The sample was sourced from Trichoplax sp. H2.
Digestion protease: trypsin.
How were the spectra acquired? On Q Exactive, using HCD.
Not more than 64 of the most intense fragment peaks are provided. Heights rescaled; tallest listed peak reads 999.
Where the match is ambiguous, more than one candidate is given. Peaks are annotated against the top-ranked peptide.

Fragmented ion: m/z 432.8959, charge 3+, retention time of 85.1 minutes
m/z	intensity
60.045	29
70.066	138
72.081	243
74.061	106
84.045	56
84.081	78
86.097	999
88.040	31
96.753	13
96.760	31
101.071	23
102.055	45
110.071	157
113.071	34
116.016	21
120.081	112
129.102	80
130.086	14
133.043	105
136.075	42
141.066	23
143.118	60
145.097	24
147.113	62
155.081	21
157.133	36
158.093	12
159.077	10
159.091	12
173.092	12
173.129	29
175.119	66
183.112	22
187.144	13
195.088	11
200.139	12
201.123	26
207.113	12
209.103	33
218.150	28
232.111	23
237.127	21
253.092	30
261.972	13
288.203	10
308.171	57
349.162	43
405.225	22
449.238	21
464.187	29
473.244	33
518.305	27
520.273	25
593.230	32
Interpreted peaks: y1 = 147.113; y1(2+) = 74.061; y2 = 218.150; y5 = 449.238; y6 = 520.273; b2 = 195.088; b3 = 308.171; b4 = 405.225; b5 = 518.305; y1-18 = 129.102; y1-17 = 130.086; y2-18 = 200.139; y2-17 = 201.123; y4-17(2+) = 173.092; int(AS-18) = 141.066; int(AS) = 159.077; immonium S = 60.045; immonium P = 70.066; immonium V = 72.081; immonium K-17 = 84.081; immonium L/I = 86.097; immonium H = 110.071; immonium C(cam) = 133.043
Peptide matches:
1. HGIPIC[+57.0215]VASGSAK, 99%
Modifications: carbamidomethylation on C6
Molecular formula: C55H93N17O17S
Precursor error: +0.2 ppm
Matched intensity: 70%
Bond coverage: 8 of 12
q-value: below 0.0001
Source protein: pseudouridine 5'-phosphatase (TRIADDRAFT_33235, B3SCH6)
Protein positions: 102-114
Order not fixed by the main ion series: H1-G2, C6-V7, S9-S11